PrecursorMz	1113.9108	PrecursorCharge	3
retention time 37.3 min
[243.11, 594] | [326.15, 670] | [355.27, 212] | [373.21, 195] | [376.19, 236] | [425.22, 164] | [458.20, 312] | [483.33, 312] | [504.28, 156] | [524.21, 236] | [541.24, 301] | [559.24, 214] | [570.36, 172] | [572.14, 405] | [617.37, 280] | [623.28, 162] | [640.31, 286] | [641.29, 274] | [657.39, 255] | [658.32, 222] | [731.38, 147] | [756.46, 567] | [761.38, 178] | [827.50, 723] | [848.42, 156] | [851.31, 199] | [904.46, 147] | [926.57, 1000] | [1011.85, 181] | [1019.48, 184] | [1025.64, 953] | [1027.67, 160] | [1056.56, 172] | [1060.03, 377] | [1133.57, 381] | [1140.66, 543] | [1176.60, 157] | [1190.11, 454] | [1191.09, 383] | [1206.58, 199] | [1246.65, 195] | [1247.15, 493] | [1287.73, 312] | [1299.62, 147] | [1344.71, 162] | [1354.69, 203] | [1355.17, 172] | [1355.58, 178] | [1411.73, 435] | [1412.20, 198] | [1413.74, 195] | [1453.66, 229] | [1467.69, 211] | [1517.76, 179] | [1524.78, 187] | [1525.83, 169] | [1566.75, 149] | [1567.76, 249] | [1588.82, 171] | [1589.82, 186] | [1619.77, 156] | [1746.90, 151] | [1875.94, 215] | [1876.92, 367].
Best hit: KIIGASSVAVVDFGEDSAEKDFLLSQNQTVTA
Certainty: confident, 99%
Runners-up: none close
Molecular formula: C146H235N37O52 | Error: +6.7 ppm | Matched intensity: 52% | Bonds covered: 18 of 31 | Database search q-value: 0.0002 | Order taken from the database: K1-I3, G4-A5, G14-D16, S17-A18, K20-D21, Q26-A32
Ions assigned:
243.11 → internal QN
355.27 → b3
373.21 → y4-H2O
376.19 → internal DFL
458.20 → internal SQNQ
483.33 → b5
504.28 → internal KDFL
570.36 → b6
657.39 → b7
756.46 → b8
761.38 → y7
827.50 → b9
848.42 → y8
926.57 → b10
1025.64 → b11
1060.03 → b21^2
1133.57 → b22^2
1140.66 → b12
1190.11 → b23^2
1246.65 → b24^2
1247.15 → b24^2 M+1
1287.73 → b13
1588.82 → b16
1589.82 → b16 M+1
1746.90 → b18
1875.94 → b19

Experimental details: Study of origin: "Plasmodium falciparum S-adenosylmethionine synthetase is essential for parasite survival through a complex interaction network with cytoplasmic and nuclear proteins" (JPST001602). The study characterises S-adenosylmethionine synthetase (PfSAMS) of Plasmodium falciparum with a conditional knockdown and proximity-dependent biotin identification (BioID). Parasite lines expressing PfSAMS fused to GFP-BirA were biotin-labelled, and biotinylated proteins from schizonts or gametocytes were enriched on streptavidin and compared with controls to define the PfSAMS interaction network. Digestion protease: trypsin. For these spectra the fragmentation method was HCD.